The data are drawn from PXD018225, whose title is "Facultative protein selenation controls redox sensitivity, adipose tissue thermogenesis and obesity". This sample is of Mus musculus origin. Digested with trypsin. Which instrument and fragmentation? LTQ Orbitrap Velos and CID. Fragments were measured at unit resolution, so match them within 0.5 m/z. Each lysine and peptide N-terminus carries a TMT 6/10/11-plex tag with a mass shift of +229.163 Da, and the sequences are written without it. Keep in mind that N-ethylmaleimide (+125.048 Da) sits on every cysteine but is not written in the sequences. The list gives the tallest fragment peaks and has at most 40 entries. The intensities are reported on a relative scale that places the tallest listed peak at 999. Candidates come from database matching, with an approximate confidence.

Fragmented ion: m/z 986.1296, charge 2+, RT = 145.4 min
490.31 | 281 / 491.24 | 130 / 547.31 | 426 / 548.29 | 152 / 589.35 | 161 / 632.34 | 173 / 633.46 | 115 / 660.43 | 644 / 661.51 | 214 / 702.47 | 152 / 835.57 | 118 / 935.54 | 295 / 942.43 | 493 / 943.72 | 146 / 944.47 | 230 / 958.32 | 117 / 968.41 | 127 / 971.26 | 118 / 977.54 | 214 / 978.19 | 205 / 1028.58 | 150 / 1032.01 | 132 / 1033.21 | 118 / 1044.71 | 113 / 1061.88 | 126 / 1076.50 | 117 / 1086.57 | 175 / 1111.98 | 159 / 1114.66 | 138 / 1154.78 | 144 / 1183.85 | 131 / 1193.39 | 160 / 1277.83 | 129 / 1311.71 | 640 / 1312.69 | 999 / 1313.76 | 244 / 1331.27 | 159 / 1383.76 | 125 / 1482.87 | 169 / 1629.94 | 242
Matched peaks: y(3) = 589.35 | y(4) = 702.47 | y(7) = 943.72 | y(11) = 1311.71 | b(3) = 547.31 | b(4) = 660.43 | b(8) = 1028.58 | a(4) = 632.34 | y(2) or b(2) = 490.31 | b(3) isotope = 548.29 | b(4) isotope = 661.51
Call: IFGLPTGLGALLVNK
Confidence: 0.90
Runners-up: n/a
Molecular formula: C88[13C]8H161N19[15N]2O22
Calculated monoisotopic mass: 1970.2334 Da
Precursor mass error: +5.7 ppm
Backbone bonds with an ion: 5 of 14
Species: Mus musculus
Residues the ladder does not order: I1-G3, P5-L8, G9-L11, V13-K15